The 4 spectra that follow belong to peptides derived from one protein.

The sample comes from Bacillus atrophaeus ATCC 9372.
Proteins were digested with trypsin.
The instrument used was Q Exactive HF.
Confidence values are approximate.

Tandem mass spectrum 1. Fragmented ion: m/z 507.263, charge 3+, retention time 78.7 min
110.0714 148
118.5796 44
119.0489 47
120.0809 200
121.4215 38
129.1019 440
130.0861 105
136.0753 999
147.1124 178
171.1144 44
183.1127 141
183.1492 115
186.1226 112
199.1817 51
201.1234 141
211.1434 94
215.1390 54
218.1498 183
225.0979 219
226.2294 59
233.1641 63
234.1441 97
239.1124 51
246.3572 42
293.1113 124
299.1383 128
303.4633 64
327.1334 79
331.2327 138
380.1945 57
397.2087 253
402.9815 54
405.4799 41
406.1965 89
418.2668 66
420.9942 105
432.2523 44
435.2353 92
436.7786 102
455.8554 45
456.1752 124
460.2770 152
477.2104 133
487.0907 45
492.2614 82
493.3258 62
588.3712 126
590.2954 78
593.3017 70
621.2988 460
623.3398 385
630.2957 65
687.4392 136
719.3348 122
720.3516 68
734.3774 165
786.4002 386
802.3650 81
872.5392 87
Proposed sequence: SHPIGEIYYEIAK [0.99]
Fragment annotation:
147.11 y1
218.15 y2
331.23 y3
460.28 y4
623.34 y5
786.40 y6
225.10 b2
435.24 b4
492.26 b5
621.30 b6
734.38 b7
129.10 y1-H2O
130.09 y1-NH3
201.12 y2-NH3
593.30 a6
171.11 internal IG
183.15 internal PI-CO
211.14 internal PI
293.11 internal YE
299.14 internal YY-CO
327.13 internal YY
397.21 internal PIGE
406.20 internal EIY
456.18 internal YYE
110.07 imm. H
136.08 imm. Y

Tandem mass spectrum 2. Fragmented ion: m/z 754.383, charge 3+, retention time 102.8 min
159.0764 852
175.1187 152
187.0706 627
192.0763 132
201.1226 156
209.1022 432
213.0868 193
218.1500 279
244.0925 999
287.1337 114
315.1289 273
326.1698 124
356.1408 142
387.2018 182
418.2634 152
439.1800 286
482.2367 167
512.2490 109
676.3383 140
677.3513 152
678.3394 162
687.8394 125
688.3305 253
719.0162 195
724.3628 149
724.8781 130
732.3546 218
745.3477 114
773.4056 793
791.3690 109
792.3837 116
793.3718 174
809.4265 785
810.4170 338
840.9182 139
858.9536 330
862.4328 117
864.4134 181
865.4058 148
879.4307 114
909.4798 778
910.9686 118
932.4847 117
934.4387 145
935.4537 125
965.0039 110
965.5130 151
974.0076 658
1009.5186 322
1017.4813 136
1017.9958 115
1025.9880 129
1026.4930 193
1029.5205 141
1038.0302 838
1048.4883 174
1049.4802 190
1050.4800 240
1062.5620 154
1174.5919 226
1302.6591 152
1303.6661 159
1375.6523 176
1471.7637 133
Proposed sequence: DAGAETVGLRFEELPEETVAK [0.99]
Fragment annotation:
218.15 y2
418.26 y4
676.34 y6
773.41 y7
387.20 y7 2+
724.36 y12 2+
809.43 y14 2+
858.95 y15 2+
909.48 y16 2+
974.01 y17 2+
1009.52 y18 2+
1038.03 y19 2+
187.07 b2
244.09 b3
315.13 b4
1375.65 b13
688.33 b13 2+
201.12 y2-NH3
965.00 y17-H2O 2+
965.51 y17-NH3 2+
1029.52 y19-NH3 2+
159.08 a2
287.13 a4
356.14 internal PEE

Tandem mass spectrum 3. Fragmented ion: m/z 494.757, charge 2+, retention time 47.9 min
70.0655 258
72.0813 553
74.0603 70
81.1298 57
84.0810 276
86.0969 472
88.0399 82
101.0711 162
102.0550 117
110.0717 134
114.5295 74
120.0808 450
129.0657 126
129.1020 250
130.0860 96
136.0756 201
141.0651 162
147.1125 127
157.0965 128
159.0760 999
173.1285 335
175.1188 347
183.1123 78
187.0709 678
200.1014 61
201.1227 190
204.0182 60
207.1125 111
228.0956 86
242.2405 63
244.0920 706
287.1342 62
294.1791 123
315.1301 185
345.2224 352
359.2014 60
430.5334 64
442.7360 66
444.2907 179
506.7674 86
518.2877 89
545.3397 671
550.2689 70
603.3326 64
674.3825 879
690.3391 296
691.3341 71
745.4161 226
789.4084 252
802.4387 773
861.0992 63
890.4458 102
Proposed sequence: DAGAETVGLR [0.99]
Fragment annotation:
175.12 y1
345.22 y3
444.29 y4
545.34 y5
674.38 y6
745.42 y7
802.44 y8
187.07 b2
244.09 b3
315.13 b4
88.04 a1
159.08 a2
287.13 a4
101.07 internal AG-CO
129.07 internal AG
129.10 internal VG-CO
157.10 internal VG
173.13 internal TV-CO
183.11 internal TV-H2O
200.10 internal AGA
201.12 internal TV
72.08 imm. V
74.06 imm. T
86.10 imm. L/I
102.06 imm. E

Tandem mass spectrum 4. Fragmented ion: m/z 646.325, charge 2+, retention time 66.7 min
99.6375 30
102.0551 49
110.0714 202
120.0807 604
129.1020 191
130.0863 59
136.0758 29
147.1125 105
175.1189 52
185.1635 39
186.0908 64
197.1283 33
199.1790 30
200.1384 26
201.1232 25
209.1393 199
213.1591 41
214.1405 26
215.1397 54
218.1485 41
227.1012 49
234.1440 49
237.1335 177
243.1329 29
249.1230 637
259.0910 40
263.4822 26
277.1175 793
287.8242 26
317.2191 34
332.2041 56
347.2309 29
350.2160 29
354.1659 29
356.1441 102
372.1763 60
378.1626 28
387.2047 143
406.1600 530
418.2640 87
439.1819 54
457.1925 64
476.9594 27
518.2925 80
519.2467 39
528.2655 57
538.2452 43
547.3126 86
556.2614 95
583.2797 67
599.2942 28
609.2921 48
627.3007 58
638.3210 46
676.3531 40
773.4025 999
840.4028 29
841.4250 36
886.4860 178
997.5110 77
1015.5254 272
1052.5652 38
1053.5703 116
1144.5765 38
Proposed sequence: FEELPEETVAK [0.99]
Fragment annotation:
147.11 y1
218.15 y2
317.22 y3
418.26 y4
547.31 y5
676.35 y6
773.40 y7
387.20 y7 2+
886.49 y8
1015.53 y9
1144.58 y10
277.12 b2
406.16 b3
519.25 b4
129.10 y1-H2O
130.09 y1-NH3
200.14 y2-H2O
201.12 y2-NH3
997.51 y9-H2O
249.12 a2
378.16 a3
215.14 internal EL-CO
227.10 internal PE
243.13 internal EL
259.09 internal EE
354.17 internal EEL-H2O
356.14 internal PEE
372.18 internal EEL
457.19 internal PEET
556.26 internal PEETV
627.30 internal PEETVA
102.06 imm. E
120.08 imm. F

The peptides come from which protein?
Iron-sulfur cluster carrier protein (BATR1942_19385, A0ABN3ZG69).

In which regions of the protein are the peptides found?
DAGAETVGLR (68-77), DAGAETVGLRFEELPEETVAK (68-88), FEELPEETVAK (78-88), SHPIGEIYYEIAK (330-342).

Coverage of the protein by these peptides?
Together they cover 34 out of 352 residues (10%).